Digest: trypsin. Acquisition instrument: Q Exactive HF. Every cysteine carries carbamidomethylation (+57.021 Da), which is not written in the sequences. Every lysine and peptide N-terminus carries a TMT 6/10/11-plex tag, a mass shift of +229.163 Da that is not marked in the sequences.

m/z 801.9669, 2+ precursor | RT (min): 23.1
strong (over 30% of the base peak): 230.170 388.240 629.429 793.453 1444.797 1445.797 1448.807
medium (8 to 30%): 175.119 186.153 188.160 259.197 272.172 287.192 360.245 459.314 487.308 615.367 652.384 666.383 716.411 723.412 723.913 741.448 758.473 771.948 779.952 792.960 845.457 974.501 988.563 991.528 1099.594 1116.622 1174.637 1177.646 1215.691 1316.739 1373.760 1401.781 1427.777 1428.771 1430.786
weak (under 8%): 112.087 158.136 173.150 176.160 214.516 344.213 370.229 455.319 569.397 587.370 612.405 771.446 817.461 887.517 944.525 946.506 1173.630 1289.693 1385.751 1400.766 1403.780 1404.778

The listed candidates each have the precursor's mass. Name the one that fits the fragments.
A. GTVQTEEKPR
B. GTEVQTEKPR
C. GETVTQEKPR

It is A, GTVQTEEKPR. Ion matches (b and y): 17 for A, 11 for B and 9 for C.

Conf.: secure, 99%
Marked peaks: {"y1": 175.119, "y2": 272.172, "y3": 629.429, "y4": 758.473, "y5": 887.517, "y6": 988.563, "y7": 1116.622, "y8": 1215.691, "y9": 1316.739, "b1": 287.192, "b2": 388.240, "b3": 487.308, "b4": 615.367, "b5": 716.411, "b6": 845.457, "b7": 974.501, "b8(2+)": 666.383, "y3-NH3": 612.405, "y4-NH3": 741.448, "y7-NH3": 1099.594, "b2-H2O": 370.229, "a1": 259.197, "a2": 360.245, "a3": 459.314, "a4": 587.370, "a6": 817.461, "a7": 946.506, "p-H2O(2+)": 792.960, "p-NH3(2+)": 793.453, "KP internal": 455.319, "immonium R-NH3": 112.087, "intact tag": 230.170}